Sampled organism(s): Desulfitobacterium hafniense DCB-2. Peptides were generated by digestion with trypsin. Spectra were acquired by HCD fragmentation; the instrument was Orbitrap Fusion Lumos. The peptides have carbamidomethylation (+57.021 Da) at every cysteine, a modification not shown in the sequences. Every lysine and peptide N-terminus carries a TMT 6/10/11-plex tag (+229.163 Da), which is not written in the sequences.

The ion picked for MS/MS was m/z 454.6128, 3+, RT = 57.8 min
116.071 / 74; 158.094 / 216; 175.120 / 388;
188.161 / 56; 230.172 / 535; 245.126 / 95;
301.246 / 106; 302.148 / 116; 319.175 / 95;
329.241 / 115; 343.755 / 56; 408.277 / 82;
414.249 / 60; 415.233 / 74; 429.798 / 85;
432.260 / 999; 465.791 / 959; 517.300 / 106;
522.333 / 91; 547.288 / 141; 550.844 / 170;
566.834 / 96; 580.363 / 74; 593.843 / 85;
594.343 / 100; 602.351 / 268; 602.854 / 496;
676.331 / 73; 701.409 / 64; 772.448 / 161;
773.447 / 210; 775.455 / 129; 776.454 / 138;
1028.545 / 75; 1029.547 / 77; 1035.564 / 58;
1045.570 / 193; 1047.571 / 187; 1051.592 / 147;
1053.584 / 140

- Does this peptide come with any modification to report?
  No, none.

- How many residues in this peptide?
  Peptide length = 8 residues.

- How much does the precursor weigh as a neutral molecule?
  1360.817 Da, obtained as 3 × (m/z − 1.00728).

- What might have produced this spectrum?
  * VKEDLGSR, 99%

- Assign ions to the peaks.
  158.094 (y1-NH3), 175.120 (y1), 230.172 (tag ion), 245.126 (y2-NH3), 301.246 (a1), 302.148 (y3-NH3), 319.175 (y3), 329.241 (b1), 343.755 (b2^2), 408.277 (b3^2), 414.249 (y4-H2O), 415.233 (y4-NH3), 432.260 (y4), 465.791 (b4^2), 517.300 (y7^2), 522.333 (b5^2), 547.288 (y5), 550.844 (b6^2), 676.331 (y6)